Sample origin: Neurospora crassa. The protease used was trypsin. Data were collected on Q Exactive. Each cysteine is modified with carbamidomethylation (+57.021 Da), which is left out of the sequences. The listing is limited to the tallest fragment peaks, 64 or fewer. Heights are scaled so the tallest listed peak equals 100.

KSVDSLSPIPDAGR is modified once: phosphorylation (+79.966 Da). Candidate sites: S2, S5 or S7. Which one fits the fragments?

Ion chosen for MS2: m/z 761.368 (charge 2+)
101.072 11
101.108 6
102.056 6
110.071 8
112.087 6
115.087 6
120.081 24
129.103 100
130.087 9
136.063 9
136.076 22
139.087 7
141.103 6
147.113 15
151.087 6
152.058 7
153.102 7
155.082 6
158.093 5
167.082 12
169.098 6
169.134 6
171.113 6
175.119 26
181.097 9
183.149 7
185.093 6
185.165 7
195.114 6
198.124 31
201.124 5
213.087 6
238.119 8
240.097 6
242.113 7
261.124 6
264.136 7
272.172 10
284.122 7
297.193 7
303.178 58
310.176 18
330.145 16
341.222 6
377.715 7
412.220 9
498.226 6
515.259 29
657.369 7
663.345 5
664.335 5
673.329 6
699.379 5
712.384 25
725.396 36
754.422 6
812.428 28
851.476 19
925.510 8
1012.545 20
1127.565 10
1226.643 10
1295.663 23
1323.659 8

The modification is located at S2, i.e. KS[Phospho]VDSLSPIPDAGR. The evidence from y(10) at 1012.545, y(11) at 1127.565 and y(12) at 1226.643 fits S2 and not S5. For y(8) at 812.428, y(10) at 1012.545 and y(11) at 1127.565, S2 gives a match and placement on S7 gives none.

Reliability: 99%
Fragment matches: 175.119 [y(1)], 303.178 [y(3)], 515.259 [y(5)], 725.396 [y(7)], 812.428 [y(8)], 925.510 [y(9)], 1012.545 [y(10)], 1127.565 [y(11)], 1226.643 [y(12)], 158.093 [y(1)-NH3], 1295.663 [y(13)-H3PO4], 198.124 [b(2)-H3PO4], 297.193 [b(3)-H3PO4], 412.220 [b(4)-H3PO4], 101.108 [a(1)], 712.384 [prec-H3PO4 2+], 167.082 [int SP-H2O], 185.093 [int SP], 201.124 [int SL], 213.087 [int PD], 112.087 [imm R-NH3]